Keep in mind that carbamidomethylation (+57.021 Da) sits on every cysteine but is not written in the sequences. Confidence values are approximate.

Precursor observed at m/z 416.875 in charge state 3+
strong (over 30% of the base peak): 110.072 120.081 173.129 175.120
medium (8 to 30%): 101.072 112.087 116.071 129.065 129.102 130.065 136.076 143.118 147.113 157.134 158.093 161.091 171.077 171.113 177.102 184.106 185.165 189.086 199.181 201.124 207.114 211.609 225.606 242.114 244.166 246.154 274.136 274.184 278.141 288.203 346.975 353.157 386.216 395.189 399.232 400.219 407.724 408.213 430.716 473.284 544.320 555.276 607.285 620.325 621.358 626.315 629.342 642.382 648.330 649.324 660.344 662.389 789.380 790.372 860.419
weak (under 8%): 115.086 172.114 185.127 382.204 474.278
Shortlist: {"TVSTAYAHGWR": 0.99}
Modified residues: none
Calculated mass: 1247.6047 Da
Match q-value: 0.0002
Taxon: Frankia alni
Measured neutral mass: 1247.603 Da
Peak identities: {"y1": 175.120, "y4": 555.276, "y4++": 278.141, "y5": 626.315, "y6": 789.380, "y6++": 395.189, "y7": 860.419, "y7++": 430.716, "b2": 201.124, "y1-NH3": 158.093, "a2": 173.129, "imm. H": 110.072, "imm. R-NH3": 112.087, "imm. Y": 136.076}

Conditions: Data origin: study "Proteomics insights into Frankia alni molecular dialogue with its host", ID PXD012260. The sample analysed here came from Frankia alni ACN14a. Sample details: strain: ACN14a. Protease: trypsin. The peptides were measured on Q Exactive.